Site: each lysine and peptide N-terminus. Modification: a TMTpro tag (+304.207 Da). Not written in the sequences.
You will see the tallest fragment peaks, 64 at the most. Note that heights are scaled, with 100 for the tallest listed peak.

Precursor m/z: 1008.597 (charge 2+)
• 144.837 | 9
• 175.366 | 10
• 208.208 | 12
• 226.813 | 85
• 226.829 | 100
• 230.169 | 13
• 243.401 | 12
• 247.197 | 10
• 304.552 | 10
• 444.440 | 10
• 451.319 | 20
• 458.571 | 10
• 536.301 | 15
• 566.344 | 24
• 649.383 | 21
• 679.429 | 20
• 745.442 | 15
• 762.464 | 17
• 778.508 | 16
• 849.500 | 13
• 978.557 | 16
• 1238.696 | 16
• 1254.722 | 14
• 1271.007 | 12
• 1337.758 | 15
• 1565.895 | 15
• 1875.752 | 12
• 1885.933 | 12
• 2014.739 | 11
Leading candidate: SSGLISFLEVLDK
Reliability: 99%
Could also be: none close
Modifications: only the fixed ones
Calculated mass: 2015.1800 Da
Taxon: Bdellovibrio bacteriovorus
Fragment ions:
y1: 451.319
b3: 536.301
y2: 566.344
b4: 649.383
y3: 679.429
b5: 762.464
y4: 778.508
b6: 849.500
b7-18: 978.557
b9: 1238.696
y8: 1254.722
b10: 1337.758
b12: 1565.895

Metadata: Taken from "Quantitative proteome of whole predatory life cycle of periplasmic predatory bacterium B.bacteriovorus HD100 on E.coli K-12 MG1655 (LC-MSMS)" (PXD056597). The origin of the sample is Bdellovibrio bacteriovorus HD100. Experimental condition: strain: HD100 and K-12 MG1655; material: cell pellet; genotype: wild type; medium: Ca/HEPES buffer. Peptides were generated by digestion with trypsin. Spectra from Orbitrap Fusion Lumos.